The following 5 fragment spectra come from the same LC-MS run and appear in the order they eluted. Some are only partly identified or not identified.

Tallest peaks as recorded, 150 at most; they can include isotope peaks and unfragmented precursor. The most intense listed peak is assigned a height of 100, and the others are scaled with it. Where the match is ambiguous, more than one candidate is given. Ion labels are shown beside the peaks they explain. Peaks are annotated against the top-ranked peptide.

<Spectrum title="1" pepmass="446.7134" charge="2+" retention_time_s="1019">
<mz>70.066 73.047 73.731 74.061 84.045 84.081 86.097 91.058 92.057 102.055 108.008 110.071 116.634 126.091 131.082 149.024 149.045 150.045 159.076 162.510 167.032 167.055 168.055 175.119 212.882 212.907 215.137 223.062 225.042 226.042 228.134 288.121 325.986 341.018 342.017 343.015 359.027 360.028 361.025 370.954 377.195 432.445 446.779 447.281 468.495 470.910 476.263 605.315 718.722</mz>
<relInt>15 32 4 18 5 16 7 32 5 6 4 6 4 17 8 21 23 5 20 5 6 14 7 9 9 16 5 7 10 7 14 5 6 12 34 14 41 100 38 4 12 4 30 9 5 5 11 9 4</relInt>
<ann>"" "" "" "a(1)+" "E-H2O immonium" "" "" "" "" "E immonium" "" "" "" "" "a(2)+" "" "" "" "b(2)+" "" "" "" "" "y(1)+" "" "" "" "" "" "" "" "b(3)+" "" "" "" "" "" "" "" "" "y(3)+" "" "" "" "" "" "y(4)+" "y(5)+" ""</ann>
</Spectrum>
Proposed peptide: TGEEVAMR
Estimated confidence: likely
Could also be: n/a

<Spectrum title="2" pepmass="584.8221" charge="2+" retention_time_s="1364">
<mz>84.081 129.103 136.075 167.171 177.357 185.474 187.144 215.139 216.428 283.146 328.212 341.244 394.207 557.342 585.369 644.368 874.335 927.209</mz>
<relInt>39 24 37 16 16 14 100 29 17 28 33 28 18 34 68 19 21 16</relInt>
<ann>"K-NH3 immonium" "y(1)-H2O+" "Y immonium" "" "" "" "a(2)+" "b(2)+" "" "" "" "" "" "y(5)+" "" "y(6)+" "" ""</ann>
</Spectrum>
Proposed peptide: TIYFSPANKK
Estimated confidence: very likely
Could also be: n/a
PTMs: none; Chemical formula: C55H85N13O15; Calculated monoisotopic mass: 1167.6288 Da; Species: Homo sapiens

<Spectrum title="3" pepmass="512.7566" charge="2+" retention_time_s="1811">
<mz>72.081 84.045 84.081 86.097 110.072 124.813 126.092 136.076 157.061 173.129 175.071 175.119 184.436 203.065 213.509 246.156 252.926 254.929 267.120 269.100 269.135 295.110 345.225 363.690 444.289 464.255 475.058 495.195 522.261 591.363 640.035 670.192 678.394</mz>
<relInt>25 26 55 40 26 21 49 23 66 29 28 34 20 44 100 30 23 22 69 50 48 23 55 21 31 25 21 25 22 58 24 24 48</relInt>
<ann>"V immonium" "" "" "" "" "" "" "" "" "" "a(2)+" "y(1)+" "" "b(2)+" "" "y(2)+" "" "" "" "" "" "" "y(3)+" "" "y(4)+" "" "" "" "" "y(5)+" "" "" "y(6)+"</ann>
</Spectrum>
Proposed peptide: SDGSSFVVAR
Estimated confidence: near certain
Could also be: n/a
PTMs: none; Chemical formula: C43H69N13O16; Calculated monoisotopic mass: 1023.4985 Da; Species: Homo sapiens

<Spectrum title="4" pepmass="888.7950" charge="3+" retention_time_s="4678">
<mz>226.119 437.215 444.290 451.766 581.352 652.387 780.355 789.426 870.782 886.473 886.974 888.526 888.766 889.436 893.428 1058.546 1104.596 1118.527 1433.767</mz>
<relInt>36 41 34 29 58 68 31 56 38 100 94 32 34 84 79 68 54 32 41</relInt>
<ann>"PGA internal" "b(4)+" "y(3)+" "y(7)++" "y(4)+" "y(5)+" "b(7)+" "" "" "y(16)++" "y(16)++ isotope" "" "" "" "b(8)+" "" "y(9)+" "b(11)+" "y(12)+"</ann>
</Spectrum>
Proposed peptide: AVEHLDDLPGALSELSDLHAHK[Formyl]LR
Estimated confidence: toss-up
Could also be: n/a

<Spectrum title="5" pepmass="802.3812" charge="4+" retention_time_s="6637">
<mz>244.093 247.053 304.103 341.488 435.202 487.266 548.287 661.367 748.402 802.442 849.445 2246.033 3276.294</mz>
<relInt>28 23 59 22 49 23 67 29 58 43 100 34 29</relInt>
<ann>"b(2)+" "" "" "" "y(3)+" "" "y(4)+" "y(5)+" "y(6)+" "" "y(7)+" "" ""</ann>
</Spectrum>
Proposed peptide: DQC[Carbamidomethyl]TGLQGFLVFHSFGGGTGSGFTSLLMER
Estimated confidence: toss-up
Could also be: n/a

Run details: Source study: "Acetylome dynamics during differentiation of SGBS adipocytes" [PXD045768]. Species: Homo sapiens. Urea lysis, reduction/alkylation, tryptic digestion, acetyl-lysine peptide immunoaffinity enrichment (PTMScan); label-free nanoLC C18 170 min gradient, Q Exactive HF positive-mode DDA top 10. Conditions of this sample: strain: SGBS; material: differentiating adipocytes (cells); treatment: adipogenic differentiation; extract: acetyl-lysine immunoaffinity enriched peptides. Proteolysis was carried out with trypsin. The instrument in this experiment was Q Exactive HF.